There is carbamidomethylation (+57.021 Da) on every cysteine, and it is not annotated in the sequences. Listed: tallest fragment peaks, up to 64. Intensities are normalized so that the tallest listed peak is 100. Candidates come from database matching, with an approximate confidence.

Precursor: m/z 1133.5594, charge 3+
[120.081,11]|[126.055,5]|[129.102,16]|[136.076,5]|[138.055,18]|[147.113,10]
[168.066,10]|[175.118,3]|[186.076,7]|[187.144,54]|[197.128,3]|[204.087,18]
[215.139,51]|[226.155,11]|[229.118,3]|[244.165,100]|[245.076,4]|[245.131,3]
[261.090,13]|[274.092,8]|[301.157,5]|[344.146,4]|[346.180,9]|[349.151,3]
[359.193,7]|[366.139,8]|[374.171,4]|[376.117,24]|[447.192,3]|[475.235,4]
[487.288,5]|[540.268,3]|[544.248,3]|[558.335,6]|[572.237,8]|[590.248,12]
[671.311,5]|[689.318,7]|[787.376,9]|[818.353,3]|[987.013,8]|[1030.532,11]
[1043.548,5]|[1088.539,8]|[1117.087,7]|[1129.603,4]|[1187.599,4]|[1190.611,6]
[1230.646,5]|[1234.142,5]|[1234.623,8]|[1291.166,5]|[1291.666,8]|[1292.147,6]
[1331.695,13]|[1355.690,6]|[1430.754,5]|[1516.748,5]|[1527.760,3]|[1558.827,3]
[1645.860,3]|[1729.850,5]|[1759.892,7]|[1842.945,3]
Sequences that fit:
1. TLMEDVENSFFLNVNSQVTTVCQALAKDPK [very strong]
PTMs: only the fixed ones
Formula: C147H236N38O50S2
Calculated mass: 3397.6534 Da
Matched intensity: 75%
Bonds covered: 22 of 29
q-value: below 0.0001
Protein match: Palmitoyl-protein thioesterase 1 (PPT1, P50897)
Taxon: Homo sapiens
Residues whose order the peaks leave open: T1-L2, E4-D5, N13-V14, C22-A26
Peak annotations:
m/z 147.11: y1 +K
m/z 244.17: y2 +P
m/z 359.19: y3 +D
m/z 487.29: y4 +K
m/z 1030.53: y9
m/z 1129.60: y10 +V
m/z 1230.65: y11 +T
m/z 1331.70: y12 +T
m/z 1430.75: y13 +V
m/z 1558.83: y14 +Q
m/z 1645.86: y15 +S
m/z 1759.89: y16 +N
m/z 987.01: y18²⁺ +NV
m/z 1043.55: y19²⁺ +L
m/z 1117.09: y20²⁺ +F
m/z 1190.61: y21²⁺ +F
m/z 1234.14: y22²⁺ +S
m/z 1291.17: y23²⁺ +N
m/z 1355.69: y24²⁺ +E
m/z 215.14: b2 +TL
m/z 346.18: b3 +M
m/z 590.25: b5 +ED
m/z 689.32: b6 +V
m/z 818.35: b7 +E
m/z 129.10: y1-H2O
m/z 226.16: y2-H2O
m/z 197.13: b2-H2O
m/z 572.24: b5-H2O
m/z 671.31: b6-H2O
m/z 187.14: a2
m/z 229.12: int. VE
m/z 245.08: int. ED
m/z 245.13: int. LM
m/z 261.09: int. ME
m/z 344.15: int. EDV
m/z 349.15: int. NSF
m/z 374.17: int. LME
m/z 376.12: int. MED
m/z 120.08: immonium F
m/z 1291.67: y23²⁺ iso1

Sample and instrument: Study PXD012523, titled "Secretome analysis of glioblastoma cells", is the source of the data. Material from Homo sapiens was analysed. Sample details: strain: LN308 glioblastoma cell line; material: conditioned medium (secretome); medium: serum-free DMEM; extract: ethanol-precipitated proteins, tryptic digest. The proteins underwent trypsin digestion. Instrument and fragmentation method: Q Exactive, HCD.